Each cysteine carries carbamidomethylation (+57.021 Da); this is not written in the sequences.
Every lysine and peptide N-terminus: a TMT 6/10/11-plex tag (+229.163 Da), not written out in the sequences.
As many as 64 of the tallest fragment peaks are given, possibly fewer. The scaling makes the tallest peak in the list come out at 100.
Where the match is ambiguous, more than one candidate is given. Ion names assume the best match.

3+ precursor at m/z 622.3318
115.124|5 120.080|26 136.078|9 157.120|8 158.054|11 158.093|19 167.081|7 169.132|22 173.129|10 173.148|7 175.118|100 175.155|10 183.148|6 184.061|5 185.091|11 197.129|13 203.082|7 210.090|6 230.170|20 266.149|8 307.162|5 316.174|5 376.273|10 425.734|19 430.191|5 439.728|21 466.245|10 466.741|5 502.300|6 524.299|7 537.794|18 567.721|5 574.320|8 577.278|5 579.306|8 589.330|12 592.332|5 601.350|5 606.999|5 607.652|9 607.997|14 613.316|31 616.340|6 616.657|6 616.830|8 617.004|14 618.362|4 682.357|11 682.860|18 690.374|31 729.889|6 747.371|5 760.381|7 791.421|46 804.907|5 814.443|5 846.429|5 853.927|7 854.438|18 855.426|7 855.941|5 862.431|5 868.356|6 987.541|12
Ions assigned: [(175.12, "y1"), (502.30, "y4"), (589.33, "y5"), (690.37, "y6"), (791.42, "y7"), (987.54, "y9"), (439.73, "b5^2"), (537.79, "b7^2"), (682.36, "b10^2"), (158.09, "y1-NH3"), (613.32, "b3-NH3"), (307.16, "b3-NH3^2"), (760.38, "b4-NH3"), (579.31, "b8-H2O^2"), (729.89, "b11-H2O^2"), (616.34, "p-H2O^3"), (616.66, "p-NH3^3"), (169.13, "int(PV-CO)"), (197.13, "int(PV)"), (120.08, "imm F"), (230.17, "intact tag"), (682.86, "b10^2 iso1")]
Putative peptide: ERDFTPVTTSIVDR, probable, 90%
Mods: only the fixed ones | Matched intensity: 58% | Source protein: Light-independent protochlorophyllide reductase subunit B (chlB, A0A2K9YRP7) | Location: 49-62

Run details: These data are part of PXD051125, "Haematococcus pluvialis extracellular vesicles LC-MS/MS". Sample details: organism: Haematococcus pluvialis; material: extracellular vesicles from culture medium; treatment: high light (350 µmol/m2/s) and sodium acetate (45 mM) stress; extract: exosome protein extraction kit, tryptic peptides; method: TMT labelling, HPLC fractionation, LC-MS/MS. Digestion protease: trypsin.